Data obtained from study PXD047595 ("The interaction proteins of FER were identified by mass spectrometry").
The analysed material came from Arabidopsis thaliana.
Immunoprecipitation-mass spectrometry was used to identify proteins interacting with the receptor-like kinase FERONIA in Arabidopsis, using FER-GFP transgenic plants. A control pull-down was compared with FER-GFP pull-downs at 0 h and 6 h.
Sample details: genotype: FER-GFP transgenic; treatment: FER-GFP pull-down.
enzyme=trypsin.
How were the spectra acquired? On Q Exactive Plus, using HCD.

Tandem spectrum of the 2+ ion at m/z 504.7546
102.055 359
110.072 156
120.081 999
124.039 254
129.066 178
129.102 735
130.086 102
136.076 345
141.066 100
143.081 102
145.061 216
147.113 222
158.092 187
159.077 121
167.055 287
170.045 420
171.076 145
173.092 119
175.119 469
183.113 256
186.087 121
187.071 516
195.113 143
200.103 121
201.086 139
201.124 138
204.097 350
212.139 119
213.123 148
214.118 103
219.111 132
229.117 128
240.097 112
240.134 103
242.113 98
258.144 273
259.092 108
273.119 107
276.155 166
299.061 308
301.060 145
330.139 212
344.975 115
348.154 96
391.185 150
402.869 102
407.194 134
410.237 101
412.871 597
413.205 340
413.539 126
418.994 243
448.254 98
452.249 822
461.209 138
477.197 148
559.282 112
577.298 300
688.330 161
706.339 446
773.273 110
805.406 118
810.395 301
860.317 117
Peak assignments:
y2 +NA: 204.10
b4: 448.25
b5 +E: 577.30
b6 +E: 706.34
b7 +V: 805.41
y2-H2O: 186.09
y2-NH3: 187.07
b2-H2O: 212.14
b2-NH3: 213.12
b5-H2O: 559.28
b6-H2O: 688.33
internal FAE: 348.15
internal FAEE: 477.20
immonium E: 102.06
immonium F: 120.08
Plausible peptides:
  KTFAEEVNA 0.99
Theoretical neutral mass: 1007.4924 Da; Precursor error: +2.3 ppm; Share of listed intensity explained: 28%; Observed mass: 1007.495 Da; Residues the ladder does not order: K1-A4, N8-A9